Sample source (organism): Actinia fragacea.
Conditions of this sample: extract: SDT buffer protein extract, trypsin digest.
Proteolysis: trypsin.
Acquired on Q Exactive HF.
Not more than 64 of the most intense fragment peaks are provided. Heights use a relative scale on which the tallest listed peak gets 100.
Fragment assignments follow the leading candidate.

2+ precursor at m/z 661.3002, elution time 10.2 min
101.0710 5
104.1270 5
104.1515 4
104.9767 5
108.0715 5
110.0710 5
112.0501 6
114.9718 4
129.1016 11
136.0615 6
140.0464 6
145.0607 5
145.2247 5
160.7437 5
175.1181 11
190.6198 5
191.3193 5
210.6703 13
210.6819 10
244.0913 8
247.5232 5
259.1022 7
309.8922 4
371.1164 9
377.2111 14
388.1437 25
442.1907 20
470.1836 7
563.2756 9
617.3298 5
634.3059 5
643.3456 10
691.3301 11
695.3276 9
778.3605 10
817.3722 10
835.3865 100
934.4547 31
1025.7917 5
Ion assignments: 175.1181 -> y1, 377.2111 -> y3, 563.2756 -> y5, 634.3059 -> y6, 691.3301 -> y7, 778.3605 -> y8, 835.3865 -> y9, 934.4547 -> y10, 145.0607 -> b2, 259.1022 -> b3, 388.1437 -> b4, 817.3722 -> y9-H2O, 371.1164 -> b4-NH3, 470.1836 -> b5-NH3, 244.0913 -> int(NE)
Candidate: SGNEVGSGAADTTR, 99%
PTMs: none; Elemental formula: C50H84N18O24; Calculated mass: 1320.5906 Da; Precursor error: -3.6 ppm; Matched intensity: 62%; Termini: one end was not made by the enzyme